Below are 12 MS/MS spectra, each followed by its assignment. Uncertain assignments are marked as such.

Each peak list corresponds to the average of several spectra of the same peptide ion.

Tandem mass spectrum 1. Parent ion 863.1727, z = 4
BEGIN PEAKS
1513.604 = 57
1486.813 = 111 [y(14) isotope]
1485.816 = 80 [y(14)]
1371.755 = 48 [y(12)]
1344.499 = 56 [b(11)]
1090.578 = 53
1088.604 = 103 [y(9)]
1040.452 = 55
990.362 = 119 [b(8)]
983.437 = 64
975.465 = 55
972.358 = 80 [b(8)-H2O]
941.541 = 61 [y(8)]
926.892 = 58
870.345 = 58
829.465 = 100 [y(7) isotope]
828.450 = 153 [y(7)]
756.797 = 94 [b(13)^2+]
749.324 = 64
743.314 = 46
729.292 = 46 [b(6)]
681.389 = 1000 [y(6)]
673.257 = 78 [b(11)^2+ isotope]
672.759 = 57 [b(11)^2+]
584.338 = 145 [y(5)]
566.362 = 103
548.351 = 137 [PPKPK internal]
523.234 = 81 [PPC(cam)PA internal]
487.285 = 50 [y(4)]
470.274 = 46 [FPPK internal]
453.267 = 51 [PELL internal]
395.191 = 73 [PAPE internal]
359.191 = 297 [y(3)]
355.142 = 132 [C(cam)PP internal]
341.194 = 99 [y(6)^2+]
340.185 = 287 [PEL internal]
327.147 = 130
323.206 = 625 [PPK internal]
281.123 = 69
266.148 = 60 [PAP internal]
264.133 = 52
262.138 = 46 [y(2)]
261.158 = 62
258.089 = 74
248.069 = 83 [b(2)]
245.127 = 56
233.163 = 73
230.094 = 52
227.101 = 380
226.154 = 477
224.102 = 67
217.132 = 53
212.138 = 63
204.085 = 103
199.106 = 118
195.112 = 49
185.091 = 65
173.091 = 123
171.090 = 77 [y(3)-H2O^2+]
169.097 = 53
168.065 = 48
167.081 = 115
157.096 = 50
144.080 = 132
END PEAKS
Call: SC(cam)DKTHTC(cam)PPC(cam)PAPELLGGPSVFLFPPKPKD
Confidence in the match: firm, 99%
Also possible: nothing close
Calculated mass: 3448.6618 Da

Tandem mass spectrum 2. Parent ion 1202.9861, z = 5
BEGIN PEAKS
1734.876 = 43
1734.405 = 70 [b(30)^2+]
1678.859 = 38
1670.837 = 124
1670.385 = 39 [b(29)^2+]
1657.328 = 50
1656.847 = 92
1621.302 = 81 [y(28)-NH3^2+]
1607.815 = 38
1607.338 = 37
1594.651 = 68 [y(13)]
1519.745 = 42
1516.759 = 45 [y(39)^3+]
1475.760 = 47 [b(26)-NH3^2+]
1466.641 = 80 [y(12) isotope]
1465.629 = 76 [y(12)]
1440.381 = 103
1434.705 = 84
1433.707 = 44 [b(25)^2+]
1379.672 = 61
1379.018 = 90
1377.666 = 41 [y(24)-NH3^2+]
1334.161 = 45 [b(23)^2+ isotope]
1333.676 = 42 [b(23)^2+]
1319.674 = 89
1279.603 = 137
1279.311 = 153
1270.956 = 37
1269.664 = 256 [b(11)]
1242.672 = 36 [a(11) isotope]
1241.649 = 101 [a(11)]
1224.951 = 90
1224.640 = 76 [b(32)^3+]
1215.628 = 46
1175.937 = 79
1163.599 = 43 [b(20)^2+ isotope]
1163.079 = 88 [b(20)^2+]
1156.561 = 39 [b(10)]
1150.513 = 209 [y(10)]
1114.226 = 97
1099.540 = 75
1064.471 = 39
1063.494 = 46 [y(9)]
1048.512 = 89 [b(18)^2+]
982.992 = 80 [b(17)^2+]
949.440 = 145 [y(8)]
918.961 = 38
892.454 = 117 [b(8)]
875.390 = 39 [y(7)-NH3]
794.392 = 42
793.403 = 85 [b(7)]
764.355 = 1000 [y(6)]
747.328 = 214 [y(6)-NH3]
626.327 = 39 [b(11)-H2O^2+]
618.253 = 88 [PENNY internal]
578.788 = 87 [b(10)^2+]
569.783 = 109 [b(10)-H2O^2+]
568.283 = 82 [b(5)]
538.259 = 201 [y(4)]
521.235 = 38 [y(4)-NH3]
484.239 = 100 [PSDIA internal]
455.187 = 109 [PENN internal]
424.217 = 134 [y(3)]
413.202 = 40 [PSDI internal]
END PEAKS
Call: GQPREPQVYTLPPSREEMTKNQVSLTC(cam)LVKGFYPSDIAVEWESNGQPENNYK
Confidence in the match: good, 90%
Also possible: nothing close
Calculated mass: 6009.8942 Da

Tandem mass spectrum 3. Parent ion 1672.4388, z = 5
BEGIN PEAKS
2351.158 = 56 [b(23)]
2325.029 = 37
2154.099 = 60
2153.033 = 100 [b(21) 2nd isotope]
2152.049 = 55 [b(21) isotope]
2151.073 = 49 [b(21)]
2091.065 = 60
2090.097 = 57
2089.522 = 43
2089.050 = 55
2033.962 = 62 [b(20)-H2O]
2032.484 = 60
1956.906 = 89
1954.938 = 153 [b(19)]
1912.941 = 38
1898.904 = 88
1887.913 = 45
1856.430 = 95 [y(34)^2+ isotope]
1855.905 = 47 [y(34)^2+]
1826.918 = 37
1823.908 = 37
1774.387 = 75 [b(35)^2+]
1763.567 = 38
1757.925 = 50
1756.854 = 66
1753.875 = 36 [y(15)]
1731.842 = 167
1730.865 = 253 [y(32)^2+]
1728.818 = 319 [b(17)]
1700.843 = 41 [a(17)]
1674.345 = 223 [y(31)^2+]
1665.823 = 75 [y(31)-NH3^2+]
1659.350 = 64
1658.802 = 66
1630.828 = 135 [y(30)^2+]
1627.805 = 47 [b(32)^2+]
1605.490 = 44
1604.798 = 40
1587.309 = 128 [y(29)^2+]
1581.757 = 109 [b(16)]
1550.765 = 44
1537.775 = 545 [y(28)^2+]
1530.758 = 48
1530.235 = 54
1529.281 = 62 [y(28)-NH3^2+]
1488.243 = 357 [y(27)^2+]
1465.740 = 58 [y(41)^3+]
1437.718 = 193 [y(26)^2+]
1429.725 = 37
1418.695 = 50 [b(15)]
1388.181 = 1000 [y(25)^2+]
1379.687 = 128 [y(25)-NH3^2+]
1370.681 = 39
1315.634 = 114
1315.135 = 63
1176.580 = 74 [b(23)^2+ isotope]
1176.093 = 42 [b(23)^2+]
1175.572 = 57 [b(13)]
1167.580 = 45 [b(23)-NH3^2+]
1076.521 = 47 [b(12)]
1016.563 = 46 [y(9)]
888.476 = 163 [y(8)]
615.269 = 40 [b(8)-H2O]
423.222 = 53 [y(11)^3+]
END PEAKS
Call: STSGGTAALGC(cam)LVKDYFPEPVTVSWNSGALTSGVHTFPAVLQSSGLYSLSSVVTVPSSSLGTQTYIC(cam)NVNHKPSNTKVDK
Confidence in the match: good, 90%
Also possible: nothing close
Calculated mass: 8357.1577 Da

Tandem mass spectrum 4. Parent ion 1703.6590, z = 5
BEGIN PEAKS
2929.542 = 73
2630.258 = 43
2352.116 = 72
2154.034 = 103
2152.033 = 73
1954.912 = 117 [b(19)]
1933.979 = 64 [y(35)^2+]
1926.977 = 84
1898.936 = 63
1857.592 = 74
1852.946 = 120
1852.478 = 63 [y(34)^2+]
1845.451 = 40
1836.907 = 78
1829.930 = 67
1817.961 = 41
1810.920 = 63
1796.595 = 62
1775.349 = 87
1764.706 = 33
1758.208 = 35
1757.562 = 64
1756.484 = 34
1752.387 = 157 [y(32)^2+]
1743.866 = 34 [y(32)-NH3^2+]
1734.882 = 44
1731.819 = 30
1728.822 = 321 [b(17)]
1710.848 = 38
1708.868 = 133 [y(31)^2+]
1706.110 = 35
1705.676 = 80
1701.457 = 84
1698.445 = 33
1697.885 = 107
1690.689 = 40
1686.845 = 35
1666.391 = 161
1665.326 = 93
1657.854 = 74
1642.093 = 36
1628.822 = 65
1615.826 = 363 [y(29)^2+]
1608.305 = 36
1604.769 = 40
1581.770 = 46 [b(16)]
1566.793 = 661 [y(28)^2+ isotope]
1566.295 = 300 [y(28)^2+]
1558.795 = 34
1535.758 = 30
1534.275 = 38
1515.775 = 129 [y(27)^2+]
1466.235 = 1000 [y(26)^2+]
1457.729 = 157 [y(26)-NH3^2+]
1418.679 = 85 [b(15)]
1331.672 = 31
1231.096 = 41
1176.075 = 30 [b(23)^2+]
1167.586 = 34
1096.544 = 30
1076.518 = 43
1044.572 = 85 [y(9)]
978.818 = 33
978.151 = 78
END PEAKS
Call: STSGGTAALGC(cam)LVKDYFPEPVTVSWNSGALTSGVHTFPAVLQSSGLYSLSSVVTVPSSSLGTQTYIC(cam)NVNHKPSNTKVDKR
Confidence in the match: tentative, 60%
Also possible: nothing close

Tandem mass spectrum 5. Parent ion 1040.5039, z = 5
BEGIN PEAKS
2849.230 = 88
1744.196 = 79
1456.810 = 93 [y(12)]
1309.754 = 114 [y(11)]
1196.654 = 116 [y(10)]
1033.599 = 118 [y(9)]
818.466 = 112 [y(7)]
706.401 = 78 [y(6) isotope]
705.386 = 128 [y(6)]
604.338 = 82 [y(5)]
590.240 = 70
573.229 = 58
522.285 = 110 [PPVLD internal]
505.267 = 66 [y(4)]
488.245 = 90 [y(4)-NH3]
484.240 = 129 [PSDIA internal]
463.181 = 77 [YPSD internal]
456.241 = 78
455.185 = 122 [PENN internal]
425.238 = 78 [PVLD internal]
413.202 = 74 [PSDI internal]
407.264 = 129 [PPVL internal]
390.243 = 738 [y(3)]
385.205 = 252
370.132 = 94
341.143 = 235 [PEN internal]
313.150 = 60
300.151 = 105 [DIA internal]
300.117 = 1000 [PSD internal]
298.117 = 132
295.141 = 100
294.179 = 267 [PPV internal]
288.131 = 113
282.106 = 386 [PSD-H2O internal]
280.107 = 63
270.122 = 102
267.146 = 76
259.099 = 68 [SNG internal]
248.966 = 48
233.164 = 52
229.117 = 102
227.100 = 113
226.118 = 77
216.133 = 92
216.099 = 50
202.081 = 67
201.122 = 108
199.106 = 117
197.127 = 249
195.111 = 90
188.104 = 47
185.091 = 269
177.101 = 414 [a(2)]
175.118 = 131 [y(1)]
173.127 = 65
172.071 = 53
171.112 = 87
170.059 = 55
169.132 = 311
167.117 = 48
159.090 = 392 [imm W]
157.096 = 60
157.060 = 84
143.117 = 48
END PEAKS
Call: GFYPSDIAVEWESNGQPENNYKTTPPVLDSDGSFFLYSKLTVDKSR
Confidence in the match: tentative, 60%
Also possible: nothing close

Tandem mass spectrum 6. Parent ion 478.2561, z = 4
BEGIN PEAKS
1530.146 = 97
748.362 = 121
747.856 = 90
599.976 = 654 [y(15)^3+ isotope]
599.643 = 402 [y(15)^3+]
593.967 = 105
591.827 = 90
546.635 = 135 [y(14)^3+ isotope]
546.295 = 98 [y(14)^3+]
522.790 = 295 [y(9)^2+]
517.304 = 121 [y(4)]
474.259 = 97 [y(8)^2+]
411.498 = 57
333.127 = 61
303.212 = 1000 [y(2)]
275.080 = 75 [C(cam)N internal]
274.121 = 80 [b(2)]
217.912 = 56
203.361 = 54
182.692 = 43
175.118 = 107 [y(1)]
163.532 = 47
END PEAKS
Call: IC(cam)NVNHKPSNTKVDKR
Confidence in the match: good, 90%
Also possible: nothing close
Calculated mass: 1908.9952 Da

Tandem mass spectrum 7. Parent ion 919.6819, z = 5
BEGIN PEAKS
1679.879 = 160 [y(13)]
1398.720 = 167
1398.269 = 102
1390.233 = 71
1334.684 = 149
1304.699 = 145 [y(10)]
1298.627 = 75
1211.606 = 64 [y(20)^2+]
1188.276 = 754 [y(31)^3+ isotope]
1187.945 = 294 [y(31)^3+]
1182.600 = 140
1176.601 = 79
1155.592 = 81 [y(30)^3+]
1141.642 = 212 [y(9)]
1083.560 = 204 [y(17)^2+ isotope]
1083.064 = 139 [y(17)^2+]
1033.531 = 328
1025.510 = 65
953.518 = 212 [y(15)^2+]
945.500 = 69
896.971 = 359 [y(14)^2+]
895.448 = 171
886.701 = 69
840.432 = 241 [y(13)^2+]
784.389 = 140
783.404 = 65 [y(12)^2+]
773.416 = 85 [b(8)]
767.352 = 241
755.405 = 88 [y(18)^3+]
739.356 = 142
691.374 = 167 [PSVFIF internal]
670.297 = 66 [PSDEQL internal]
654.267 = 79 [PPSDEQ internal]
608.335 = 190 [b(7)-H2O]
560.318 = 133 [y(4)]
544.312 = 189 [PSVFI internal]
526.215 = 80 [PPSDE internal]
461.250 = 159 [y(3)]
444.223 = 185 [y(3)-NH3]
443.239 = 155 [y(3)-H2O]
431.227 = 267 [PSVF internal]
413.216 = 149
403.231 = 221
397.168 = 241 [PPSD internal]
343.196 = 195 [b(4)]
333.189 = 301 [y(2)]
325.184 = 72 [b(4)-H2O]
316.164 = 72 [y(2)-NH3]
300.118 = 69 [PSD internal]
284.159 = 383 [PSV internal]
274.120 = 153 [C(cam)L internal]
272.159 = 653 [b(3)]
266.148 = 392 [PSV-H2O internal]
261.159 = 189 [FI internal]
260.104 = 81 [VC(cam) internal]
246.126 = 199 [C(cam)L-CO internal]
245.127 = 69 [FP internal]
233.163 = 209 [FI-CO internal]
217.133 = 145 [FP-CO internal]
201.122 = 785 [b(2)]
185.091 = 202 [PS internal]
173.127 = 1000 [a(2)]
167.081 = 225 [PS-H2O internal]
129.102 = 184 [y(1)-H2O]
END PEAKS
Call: TVAAPSVFIFPPSDEQLKSGTASVVC(cam)LLNNFYPREAKVQWK
Confidence in the match: firm, 99%
Also possible: nothing close
Calculated mass: 4593.3730 Da

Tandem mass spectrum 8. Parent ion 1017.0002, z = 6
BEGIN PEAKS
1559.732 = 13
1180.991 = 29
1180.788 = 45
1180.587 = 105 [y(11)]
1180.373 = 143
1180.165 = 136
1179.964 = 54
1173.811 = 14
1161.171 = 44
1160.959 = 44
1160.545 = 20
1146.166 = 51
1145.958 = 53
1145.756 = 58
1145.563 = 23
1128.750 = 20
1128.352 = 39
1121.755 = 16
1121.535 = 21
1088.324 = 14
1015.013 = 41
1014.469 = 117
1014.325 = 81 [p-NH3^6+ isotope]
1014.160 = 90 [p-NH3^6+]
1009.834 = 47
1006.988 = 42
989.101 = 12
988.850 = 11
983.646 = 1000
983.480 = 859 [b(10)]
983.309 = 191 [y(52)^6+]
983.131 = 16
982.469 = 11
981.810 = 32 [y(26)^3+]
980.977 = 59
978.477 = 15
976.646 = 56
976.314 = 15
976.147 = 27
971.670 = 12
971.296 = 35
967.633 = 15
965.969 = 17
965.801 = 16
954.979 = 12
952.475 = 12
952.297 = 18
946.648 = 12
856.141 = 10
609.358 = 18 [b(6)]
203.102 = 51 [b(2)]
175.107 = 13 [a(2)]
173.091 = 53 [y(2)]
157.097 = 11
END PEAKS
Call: TTPPVLDSDGSFFLYSKLTVDKSRWQQGNVFSC(cam)SVMHEALHNHYTQKSLSLSPG
Confidence in the match: tentative, 60%
Also possible: nothing close

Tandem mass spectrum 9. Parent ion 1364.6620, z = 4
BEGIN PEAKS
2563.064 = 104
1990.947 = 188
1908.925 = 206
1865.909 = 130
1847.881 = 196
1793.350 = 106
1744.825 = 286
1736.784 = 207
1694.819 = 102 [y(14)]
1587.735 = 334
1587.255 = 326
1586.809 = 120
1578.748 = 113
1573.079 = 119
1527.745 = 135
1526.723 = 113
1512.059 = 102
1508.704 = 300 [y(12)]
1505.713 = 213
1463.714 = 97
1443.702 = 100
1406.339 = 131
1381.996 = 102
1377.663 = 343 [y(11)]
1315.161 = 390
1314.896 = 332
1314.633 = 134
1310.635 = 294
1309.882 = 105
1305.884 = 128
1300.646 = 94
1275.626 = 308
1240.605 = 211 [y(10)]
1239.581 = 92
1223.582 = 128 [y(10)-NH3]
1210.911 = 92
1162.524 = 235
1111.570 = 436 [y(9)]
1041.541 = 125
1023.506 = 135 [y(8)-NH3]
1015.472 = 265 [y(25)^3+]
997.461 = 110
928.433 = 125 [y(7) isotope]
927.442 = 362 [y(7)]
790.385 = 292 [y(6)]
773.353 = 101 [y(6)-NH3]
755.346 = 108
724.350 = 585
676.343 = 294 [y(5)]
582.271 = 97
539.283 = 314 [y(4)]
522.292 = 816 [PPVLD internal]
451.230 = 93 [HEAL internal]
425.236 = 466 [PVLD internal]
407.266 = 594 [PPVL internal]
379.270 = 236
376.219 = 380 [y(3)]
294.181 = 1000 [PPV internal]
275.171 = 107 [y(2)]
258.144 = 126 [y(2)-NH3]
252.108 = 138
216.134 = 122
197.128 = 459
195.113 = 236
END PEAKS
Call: TTPPVLDSDGSFFLYSKLTVDKSRWQQGNVFSC(cam)SVMHEALHNHYTQK
Confidence in the match: good, 90%
Also possible: nothing close
Calculated mass: 5454.6190 Da

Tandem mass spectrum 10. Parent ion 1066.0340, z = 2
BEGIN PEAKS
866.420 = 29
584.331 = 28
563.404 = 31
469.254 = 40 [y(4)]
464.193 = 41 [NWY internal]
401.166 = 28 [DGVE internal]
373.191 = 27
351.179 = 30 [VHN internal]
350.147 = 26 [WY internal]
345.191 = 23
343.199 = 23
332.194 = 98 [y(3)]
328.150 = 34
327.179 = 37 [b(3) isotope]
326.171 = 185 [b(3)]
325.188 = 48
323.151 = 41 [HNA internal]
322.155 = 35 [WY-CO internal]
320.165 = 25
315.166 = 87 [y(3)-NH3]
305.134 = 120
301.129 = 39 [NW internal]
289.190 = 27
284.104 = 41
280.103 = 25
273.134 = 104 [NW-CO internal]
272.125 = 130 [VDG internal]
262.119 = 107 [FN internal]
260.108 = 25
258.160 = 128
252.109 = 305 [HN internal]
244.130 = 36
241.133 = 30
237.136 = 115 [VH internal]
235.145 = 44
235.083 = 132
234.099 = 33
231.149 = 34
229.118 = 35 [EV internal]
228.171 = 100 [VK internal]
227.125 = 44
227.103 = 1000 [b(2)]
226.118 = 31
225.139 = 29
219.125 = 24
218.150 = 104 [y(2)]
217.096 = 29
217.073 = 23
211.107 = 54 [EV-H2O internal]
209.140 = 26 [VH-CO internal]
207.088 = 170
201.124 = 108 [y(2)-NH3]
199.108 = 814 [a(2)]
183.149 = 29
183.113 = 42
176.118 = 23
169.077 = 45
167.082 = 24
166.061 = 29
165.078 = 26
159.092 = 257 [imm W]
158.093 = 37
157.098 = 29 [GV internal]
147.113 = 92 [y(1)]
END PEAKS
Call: PEVKFNWYVDGVEVHNAK
Confidence in the match: good, 90%
Also possible: nothing close
Calculated mass: 2130.0534 Da

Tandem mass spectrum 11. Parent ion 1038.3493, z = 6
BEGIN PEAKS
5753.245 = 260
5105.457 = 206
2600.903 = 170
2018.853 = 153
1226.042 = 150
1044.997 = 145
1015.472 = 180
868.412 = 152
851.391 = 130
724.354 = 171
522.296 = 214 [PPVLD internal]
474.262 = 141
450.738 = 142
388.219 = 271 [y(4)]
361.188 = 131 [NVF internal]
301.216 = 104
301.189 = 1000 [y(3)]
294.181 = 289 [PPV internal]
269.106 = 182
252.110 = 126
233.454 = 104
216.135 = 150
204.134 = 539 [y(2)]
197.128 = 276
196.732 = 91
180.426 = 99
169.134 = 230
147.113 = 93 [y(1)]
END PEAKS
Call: TTPPVLDSDGSFFLYSKLTVDKSRWQQGNVFSC(cam)SVMHEALHNHYTQKSLSLSPGK
Confidence in the match: tentative, 60%
Also possible: nothing close

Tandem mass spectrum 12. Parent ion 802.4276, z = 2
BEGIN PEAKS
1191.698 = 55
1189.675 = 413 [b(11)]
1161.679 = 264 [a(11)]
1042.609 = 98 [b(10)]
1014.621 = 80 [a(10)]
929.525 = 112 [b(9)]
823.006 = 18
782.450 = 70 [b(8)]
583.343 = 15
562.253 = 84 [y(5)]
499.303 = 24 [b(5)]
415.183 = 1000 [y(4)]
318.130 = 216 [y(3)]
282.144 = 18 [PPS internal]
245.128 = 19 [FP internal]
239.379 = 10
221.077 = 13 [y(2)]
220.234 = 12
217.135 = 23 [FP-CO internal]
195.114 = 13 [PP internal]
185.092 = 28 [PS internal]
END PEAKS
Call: RTVAAPSVFIFPPSD
Confidence in the match: firm, 99%
Also possible: nothing close
Calculated mass: 1602.8406 Da

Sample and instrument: Precursors were fragmented using HCD.